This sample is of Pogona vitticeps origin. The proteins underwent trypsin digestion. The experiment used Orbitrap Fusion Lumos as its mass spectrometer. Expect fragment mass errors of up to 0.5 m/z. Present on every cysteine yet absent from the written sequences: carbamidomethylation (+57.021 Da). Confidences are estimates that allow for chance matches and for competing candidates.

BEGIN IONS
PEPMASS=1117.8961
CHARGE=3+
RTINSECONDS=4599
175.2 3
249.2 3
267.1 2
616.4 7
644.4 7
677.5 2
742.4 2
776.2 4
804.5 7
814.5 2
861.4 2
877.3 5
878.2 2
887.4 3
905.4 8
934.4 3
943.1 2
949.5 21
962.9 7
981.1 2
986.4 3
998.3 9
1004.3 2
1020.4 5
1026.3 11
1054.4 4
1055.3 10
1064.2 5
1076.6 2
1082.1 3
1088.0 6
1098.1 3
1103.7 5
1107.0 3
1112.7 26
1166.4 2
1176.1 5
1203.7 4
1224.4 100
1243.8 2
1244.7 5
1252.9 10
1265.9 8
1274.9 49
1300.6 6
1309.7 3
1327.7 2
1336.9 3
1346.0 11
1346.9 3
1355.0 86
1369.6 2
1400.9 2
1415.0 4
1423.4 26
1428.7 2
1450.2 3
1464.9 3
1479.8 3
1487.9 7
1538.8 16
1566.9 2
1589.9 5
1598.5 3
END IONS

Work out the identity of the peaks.
y(1): 175.2
y(8): 1112.7
y(10)(2+): 677.5
y(15)(2+): 934.4
y(16)(2+): 962.9
y(17)(2+): 998.3
y(21)(2+): 1224.4
y(22)(2+): 1274.9
y(23)(2+): 1355.0
y(24)(2+): 1423.4
y(24)(3+): 949.5
y(25)(2+): 1487.9
y(26)(3+): 1026.3
b(5): 644.4
b(6): 804.5
b(7): 905.4
b(10): 1244.7
b(12): 1428.7
y(10)-NH3: 1336.9
y(12)-NH3: 1566.9
y(23)-H2O(2+): 1346.0
b(7)-H2O: 887.4
a(2): 249.2
a(5): 616.4

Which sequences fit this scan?
YLTEHCTPLELAGLGLTELQELCRELHR
How sure: 99%

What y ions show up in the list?
y1, y8, y10, y15, y16, y17, y21, y22, y23, y24, y25 and y26.

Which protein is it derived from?
Troponin I, cardiac muscle (TNNI3, A0ABM5EI20), residues 109 to 136.

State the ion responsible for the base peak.
Peak at m/z 1224.4, assigned y(21)(2+): the last 21 residues (PLELAGLGLTELQELCRELHR), charge 2+.